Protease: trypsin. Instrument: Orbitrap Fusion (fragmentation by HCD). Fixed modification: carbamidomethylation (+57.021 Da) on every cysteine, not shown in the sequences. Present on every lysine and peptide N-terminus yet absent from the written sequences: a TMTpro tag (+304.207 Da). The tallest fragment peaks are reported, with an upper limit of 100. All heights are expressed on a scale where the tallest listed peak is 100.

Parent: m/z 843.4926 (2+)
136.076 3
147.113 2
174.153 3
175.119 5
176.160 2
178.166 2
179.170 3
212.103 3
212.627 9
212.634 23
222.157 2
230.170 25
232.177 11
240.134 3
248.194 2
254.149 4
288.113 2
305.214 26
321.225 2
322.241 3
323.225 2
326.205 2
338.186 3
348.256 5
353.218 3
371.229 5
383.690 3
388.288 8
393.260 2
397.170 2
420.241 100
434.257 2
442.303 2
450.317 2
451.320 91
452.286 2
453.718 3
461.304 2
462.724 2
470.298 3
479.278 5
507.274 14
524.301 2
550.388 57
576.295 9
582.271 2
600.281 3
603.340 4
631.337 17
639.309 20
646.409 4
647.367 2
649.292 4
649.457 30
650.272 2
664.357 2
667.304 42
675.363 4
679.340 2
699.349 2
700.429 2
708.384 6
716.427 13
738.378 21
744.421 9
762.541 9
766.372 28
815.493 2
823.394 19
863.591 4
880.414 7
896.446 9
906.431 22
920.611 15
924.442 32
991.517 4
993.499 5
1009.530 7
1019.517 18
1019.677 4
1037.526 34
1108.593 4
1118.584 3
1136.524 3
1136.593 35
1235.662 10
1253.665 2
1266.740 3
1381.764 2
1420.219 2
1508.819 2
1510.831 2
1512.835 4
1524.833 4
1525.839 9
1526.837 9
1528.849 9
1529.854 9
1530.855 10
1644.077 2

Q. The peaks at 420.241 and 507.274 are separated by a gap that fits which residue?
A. Measured gap 87.033 versus residue mass 87.032: a match to serine (S).

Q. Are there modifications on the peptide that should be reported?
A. No modification to report.

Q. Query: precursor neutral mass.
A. 1684.971 Da, from (m/z − 1.00728) × 2.

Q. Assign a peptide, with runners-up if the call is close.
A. DSCVGTLVVK
Chance of being right: 0.99

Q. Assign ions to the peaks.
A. 420.241 b1 | 451.320 y1 | 550.388 y2 | 667.304 b3 | 1136.593 b8 | 1037.526 b7 | 924.442 b6 | 649.457 y3 | 766.372 b4 | 305.214 cleaved tag | 906.431 b6-H2O | 738.378 a4 | 639.309 a3 | 823.394 b5 | 1019.517 b7-H2O | 920.611 y6 | 507.274 b2 | 1235.662 b9 | 762.541 y4 | 896.446 a6 | 1009.530 a7 | 479.278 a2 | 371.229 VGTL internal | 649.292 b3-H2O | 1108.593 a8 | 1019.677 y7 | 863.591 y5 | 1266.740 y9 | 1118.584 b8-H2O

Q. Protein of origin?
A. Complement C3 (C3, P01026), residues 556 to 565.